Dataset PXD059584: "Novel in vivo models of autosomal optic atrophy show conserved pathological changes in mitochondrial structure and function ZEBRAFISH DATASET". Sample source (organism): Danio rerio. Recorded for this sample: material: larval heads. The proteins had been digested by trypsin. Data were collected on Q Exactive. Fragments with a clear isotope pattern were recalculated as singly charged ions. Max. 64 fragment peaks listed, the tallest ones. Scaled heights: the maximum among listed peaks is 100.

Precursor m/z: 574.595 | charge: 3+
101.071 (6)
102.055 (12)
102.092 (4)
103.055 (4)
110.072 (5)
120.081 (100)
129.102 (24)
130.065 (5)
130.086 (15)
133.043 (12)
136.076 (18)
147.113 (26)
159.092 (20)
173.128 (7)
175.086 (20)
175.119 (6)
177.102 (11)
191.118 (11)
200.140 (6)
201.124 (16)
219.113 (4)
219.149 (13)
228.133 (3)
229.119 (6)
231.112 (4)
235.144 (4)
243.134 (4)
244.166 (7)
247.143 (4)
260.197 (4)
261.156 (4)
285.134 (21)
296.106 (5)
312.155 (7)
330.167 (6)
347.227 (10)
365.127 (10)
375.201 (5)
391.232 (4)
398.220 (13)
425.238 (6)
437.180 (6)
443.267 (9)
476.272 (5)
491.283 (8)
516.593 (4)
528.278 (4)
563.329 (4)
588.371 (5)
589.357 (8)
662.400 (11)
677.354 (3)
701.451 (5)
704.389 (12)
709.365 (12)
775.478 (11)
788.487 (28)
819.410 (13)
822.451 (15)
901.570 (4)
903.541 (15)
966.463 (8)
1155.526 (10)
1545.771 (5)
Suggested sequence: GFC[+57.0215]YVEFDDLESLK
Reliability: 99%
Elemental formula: C78H112N16O26S
Theoretical neutral mass: 1720.7654 Da
Species: Danio rerio
Measured neutral mass: 1720.763 Da
Order not fixed by the main ion series: G1-C3, Y4-F7
Fragment assignments: 120.081 (Imm-F) | 147.113 (y1) | 129.102 (y1-H2O) | 136.076 (Imm-Y) | 130.086 (y1-NH3) | 819.410 (y7) | 102.055 (Imm-E) | 133.043 (Imm-C(cam)) | 704.389 (y6) | 177.102 (a2) | 365.127 (b3) | 347.227 (y3) | 589.357 (y5) | 312.155 (int(LES-H2O)) | 330.167 (int(LES)) | 476.272 (y4) | 260.197 (y2)